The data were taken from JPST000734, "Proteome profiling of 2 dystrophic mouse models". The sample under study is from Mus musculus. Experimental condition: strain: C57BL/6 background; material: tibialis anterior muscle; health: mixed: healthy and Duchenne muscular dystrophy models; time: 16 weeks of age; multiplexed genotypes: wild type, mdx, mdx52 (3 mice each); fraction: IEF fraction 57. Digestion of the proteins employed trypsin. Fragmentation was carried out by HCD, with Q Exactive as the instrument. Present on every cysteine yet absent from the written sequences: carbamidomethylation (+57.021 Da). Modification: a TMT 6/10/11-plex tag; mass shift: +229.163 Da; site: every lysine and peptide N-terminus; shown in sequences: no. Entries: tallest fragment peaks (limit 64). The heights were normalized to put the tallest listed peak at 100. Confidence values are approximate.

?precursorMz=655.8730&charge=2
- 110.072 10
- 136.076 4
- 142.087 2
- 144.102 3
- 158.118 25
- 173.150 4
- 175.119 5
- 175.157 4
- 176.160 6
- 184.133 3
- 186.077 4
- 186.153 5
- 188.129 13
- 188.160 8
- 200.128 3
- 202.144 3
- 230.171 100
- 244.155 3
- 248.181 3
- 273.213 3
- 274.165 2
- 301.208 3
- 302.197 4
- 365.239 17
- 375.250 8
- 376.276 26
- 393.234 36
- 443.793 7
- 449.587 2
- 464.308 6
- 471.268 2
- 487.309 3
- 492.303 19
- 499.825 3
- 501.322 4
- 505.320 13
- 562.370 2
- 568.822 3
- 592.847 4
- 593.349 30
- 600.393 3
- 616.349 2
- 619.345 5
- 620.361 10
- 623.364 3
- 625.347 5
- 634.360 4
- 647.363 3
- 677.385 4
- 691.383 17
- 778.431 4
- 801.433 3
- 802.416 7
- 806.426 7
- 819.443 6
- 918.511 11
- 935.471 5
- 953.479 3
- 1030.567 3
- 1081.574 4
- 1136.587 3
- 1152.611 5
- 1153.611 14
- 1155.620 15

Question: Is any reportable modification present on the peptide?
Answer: No modification to report.

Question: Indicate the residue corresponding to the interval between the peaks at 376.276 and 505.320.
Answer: For a gap of 129.044, the match is glutamate (E), with residue mass 129.043.

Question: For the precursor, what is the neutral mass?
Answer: (m/z − 1.00728) × 2 = 1309.731 Da.

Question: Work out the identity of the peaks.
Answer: y1 (376.276), y2 (505.320), y3 (634.360), y4 (691.383), y5 (819.443), y6 (918.511), b1 (393.234), b2 (492.303), b3 (620.361), b4 (677.385), b5 (806.426), b6 (935.471), y2-H2O (487.309), y3-H2O (616.349), y5-H2O (801.433), y5-NH3 (802.416), a1 (365.239), a2 (464.308), a5 (778.431), p-NH3²⁺ (647.363), Imm-Y (136.076), whole tag (230.171)

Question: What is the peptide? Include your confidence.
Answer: YVQGEEK
Probability: 99%
Also possible: -

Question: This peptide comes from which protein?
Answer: Cardiac-enriched FHL2-interacting protein (CEFIP, D3Z1D3), residues 105 to 111.

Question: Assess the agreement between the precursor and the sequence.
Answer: The error is +2.4 ppm, given a calculated m/z of 655.8715.

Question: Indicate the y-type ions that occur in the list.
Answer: y1, y2, y3, y4, y5 and y6.

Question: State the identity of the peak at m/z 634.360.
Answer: Peak at m/z 634.360, assigned y3: the last 3 residues (EEK), charge 1+.